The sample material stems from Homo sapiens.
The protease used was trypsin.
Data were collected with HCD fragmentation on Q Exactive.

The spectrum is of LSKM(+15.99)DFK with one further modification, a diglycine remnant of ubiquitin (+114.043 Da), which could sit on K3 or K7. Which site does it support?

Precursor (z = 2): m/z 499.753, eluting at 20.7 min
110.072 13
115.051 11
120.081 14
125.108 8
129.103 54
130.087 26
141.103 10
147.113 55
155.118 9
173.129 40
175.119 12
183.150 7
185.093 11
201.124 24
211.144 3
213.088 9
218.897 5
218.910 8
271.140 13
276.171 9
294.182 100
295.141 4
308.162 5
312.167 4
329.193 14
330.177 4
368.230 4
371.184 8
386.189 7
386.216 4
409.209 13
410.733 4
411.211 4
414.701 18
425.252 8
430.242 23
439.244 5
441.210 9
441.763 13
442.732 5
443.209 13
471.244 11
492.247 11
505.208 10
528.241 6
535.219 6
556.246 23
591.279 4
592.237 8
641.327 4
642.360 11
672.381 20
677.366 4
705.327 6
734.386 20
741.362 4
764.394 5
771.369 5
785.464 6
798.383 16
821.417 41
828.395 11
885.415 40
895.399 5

K3 fits y1 at 147.113, y2 at 294.182 and y4 at 556.246; the alternative, K7, fails to. The site is K3, that is, LSK(+114.04)M(+15.99)DFK.

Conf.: confident
Peaks accounted for:
  147.11 y1
  294.18 y2
  409.21 y3
  556.25 y4
  798.38 y5
  885.42 y6
  443.21 y6(2+)
  201.12 b2
  705.33 b5
  129.10 y1-H2O
  130.09 y1-NH3
  276.17 y2-H2O
  492.25 y4-CH4SO
  734.39 y5-CH4SO
  821.42 y6-CH4SO
  411.21 y6-CH4SO(2+)
  425.25 b3-H2O
  641.33 b5-CH4SO
  173.13 a2
  312.17 int SK(+114.04)-H2O
  330.18 int SK(+114.04)
  505.21 int K(+114.04)M(+15.99)D
  592.24 int SK(+114.04)M(+15.99)D
  120.08 imm F